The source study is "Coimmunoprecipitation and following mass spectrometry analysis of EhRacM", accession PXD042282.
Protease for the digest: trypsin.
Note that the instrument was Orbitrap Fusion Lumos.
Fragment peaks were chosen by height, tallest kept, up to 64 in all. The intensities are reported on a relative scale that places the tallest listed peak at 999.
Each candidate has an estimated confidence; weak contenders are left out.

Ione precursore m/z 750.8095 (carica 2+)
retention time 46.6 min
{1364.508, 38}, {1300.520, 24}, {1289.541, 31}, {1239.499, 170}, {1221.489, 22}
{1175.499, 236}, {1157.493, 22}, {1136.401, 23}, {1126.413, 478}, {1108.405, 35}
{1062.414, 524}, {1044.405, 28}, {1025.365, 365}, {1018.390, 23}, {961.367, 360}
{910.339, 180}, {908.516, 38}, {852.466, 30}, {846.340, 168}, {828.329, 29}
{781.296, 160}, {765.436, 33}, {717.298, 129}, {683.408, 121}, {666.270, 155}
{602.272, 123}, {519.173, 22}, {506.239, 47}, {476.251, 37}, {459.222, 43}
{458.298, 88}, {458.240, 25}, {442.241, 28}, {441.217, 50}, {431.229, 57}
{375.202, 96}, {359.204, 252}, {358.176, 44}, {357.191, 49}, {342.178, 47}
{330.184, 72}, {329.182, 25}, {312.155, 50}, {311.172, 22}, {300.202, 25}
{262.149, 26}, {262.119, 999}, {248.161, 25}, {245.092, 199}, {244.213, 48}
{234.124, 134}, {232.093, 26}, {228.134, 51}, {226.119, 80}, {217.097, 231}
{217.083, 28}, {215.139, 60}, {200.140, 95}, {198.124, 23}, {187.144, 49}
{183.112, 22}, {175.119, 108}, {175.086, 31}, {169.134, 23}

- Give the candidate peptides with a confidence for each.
  FNLTDEDC(cam)M(ox)PSR - 0.99

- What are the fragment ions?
  y1+ = 175.12, int LT-CO = 187.14, int NL-CO = 200.14, int LT = 215.14, int TD = 217.08, int NL = 228.13, a2+ = 234.12, b2-NH3+ = 245.09, b2+ = 262.12, y2+ = 262.15, int NLT-H2O = 311.17, int NLT = 329.18, y3-NH3+ = 342.18, b3-H2O+ = 357.19, b3-NH3+ = 358.18, y3+ = 359.20, b3+ = 375.20, y4-CH4SO+ = 442.24, b4-H2O+ = 458.24, b4-NH3+ = 459.22, b4+ = 476.25, y4+ = 506.24, y5-CH4SO+ = 602.27, y5+ = 666.27, y6-CH4SO+ = 717.30, y6+ = 781.30, y7-CH4SO+ = 846.34, y7+ = 910.34, y8-CH4SO+ = 961.37, y8+ = 1025.37, y9-CH4SO+ = 1062.41, y9-H2O+ = 1108.41, y9+ = 1126.41, y10-CH4SO+ = 1175.50, y10-H2O+ = 1221.49, y10+ = 1239.50, y11-CH4SO+ = 1289.54